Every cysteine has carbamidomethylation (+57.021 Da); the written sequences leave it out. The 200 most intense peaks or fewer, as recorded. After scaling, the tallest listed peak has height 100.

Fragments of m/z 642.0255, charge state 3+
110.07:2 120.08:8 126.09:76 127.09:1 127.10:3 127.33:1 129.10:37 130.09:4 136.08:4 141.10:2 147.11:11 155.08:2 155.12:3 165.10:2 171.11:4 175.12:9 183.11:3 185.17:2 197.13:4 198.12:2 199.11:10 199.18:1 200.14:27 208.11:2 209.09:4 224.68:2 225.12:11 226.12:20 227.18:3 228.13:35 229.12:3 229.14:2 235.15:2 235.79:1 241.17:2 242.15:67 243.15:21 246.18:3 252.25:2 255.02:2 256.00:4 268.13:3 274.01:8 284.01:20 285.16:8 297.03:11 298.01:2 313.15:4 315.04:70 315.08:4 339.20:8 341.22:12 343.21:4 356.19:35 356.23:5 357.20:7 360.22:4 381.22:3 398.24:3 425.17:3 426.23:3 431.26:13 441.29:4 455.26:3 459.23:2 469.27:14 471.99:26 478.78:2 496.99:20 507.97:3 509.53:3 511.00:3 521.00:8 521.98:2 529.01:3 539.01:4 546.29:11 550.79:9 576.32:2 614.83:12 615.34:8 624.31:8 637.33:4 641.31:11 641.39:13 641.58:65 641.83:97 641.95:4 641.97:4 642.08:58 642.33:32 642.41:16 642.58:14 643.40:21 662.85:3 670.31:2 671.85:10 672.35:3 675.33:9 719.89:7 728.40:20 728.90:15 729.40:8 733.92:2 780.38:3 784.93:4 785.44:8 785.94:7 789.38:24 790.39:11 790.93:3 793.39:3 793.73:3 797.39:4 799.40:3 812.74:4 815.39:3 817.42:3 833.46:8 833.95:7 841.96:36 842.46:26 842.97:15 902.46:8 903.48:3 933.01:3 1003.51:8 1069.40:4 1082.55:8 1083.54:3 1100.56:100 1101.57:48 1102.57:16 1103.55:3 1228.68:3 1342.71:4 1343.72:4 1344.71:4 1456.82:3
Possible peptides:
* [+42.0106]-AKNIINKPTINEDANVK, probability 0.95
Calculated monoisotopic mass: 1923.0425 Da
Error: +6.3 ppm
Matched intensity: 50%
Backbone bonds with an ion: 15 of 16
Protein match: Kinesin-like protein KIF16B (KIF16B, Q96L93)
Residues: 355-371
Assigned peaks: 147.11 = y1, 246.18 = y2, 360.22 = y3, 431.26 = y4, 546.29 = y5, 675.33 = y6, 789.38 = y7, 902.46 = y8, 1003.51 = y9, 1100.56 = y10, 550.79 = y10++, 614.83 = y11++, 1342.71 = y12, 671.85 = y12++, 728.40 = y13++, 784.93 = y14++, 841.96 = y15++, 242.15 = b2, 356.19 = b3, 469.27 = b4, 129.10 = y1-H2O, 130.09 = y1-NH3, 1082.55 = y10-H2O, 662.85 = y12-H2O++, 719.89 = y13-NH3++, 833.46 = y15-NH3++, 225.12 = b2-NH3, 441.29 = a4, 171.11 = internal PT-CO, 199.11 = internal PT, 199.18 = internal II-CO, 200.14 = internal NI-CO, 227.18 = internal II, 228.13 = internal NI, 243.15 = internal KN, 285.16 = internal ANV, 341.22 = internal NII, 356.23 = internal KNI, 426.23 = internal PTIN, 455.26 = internal NIIN, 670.31 = internal PTINED, 229.14 = internal NI isotope, 357.20 = b3 isotope, 615.34 = y11++ isotope, 672.35 = y12++ isotope, 728.90 = y13++ isotope, 729.40 = y13++ 2nd isotope, 790.39 = y7 isotope, 833.95 = y15-NH3++ isotope, 842.46 = y15++ isotope, 842.97 = y15++ 2nd isotope, 1083.54 = y10-H2O isotope, 1101.57 = y10 isotope, 1102.57 = y10 2nd isotope, 1343.72 = y12 isotope, 1344.71 = y12 2nd isotope

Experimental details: Sample organism: Homo sapiens. Proteins were proteolysed with trypsin. Tandem mass spectra were obtained by HCD.